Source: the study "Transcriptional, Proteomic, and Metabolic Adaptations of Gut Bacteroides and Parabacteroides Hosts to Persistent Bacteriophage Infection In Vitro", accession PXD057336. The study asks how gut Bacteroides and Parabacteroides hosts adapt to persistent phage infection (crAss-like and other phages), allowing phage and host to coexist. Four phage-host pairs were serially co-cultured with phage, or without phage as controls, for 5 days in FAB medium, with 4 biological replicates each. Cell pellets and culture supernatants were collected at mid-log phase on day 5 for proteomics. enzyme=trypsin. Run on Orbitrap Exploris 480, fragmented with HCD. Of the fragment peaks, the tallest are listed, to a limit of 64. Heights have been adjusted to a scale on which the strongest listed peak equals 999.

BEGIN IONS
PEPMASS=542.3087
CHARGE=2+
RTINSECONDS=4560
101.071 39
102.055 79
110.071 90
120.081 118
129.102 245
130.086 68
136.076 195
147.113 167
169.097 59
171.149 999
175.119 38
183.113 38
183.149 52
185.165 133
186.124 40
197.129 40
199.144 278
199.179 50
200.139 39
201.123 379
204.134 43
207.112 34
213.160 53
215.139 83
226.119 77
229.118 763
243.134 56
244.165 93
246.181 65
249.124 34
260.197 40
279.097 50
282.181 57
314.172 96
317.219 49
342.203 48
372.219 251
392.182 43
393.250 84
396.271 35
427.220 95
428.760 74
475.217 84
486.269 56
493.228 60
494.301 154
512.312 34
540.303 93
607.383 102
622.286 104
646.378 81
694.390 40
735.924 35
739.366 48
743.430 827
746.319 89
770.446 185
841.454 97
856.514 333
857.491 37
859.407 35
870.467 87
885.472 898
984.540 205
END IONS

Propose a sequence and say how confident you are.
VVDYITFVK
ID confidence: very strong, 99%
Alternative assignments: -

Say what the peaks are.
y1	147.113
y2	246.181
y3	393.250
y4	494.301
y5	607.383
y6	770.446
y7	885.472
y8	984.540
b2	199.144
b3	314.172
y1-H2O	129.102
y1-NH3	130.086
a2	171.149
int(DYI)	392.182
int(DYIT)	493.228
immonium F	120.081
immonium Y	136.076

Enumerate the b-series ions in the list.
b2 and b3.

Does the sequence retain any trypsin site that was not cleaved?
No missed cleavages.

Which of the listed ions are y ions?
y1, y2, y3, y4, y5, y6, y7 and y8.

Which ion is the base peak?
m/z 171.149 is labelled a2, which refers to the first 2 residues (VV), charge 1+, minus CO.